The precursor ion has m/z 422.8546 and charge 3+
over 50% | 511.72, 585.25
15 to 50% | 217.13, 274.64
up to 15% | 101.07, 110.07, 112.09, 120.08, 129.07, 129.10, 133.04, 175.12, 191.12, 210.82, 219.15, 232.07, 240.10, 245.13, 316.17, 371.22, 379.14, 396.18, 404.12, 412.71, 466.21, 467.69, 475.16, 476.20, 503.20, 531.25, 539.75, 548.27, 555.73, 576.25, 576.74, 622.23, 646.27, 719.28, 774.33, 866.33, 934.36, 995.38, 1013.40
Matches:
* PFAC[Carbamidomethyl]QDC[Carbamidomethyl]GRR (0.99)
Mods: carbamidomethylation on C4 and carbamidomethylation on C7; Bond coverage: 6 of 9; Protein match: Myeloid zinc finger 1 (MZF1, P28698); Protein positions: 708-717; Precursor neutral mass: 1265.542 Da; Order not fixed by the main ion series: Q5-D6, C7-R9
Ions assigned: 175.12 y1, 548.27 y4, 274.64 y4++, 396.18 y6++, 511.72 y8++, 585.25 y9++, 245.13 b2, 316.17 b3, 476.20 b4, 719.28 b6, 371.22 y3-NH3, 531.25 y4-NH3, 646.27 y5-NH3, 774.33 y6-NH3, 934.36 y7-NH3, 467.69 y7-NH3++, 503.20 y8-NH3++, 576.25 y9-H2O++, 576.74 y9-NH3++, 217.13 a2, 232.07 AC[Carbamidomethyl] internal, 379.14 FAC[Carbamidomethyl] internal, 404.12 C[Carbamidomethyl]QD internal, 475.16 AC[Carbamidomethyl]QD internal, 101.07 imm Q, 112.09 imm R-NH3, 120.08 imm F, 133.04 imm C(cam)

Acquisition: Organism of origin: Homo sapiens. Conditions of this sample: strain: U2OS; material: cells; method: Q Exactive HF; fraction: F5. The peptides come from proteins digested with trypsin. Fragmentation was carried out by HCD.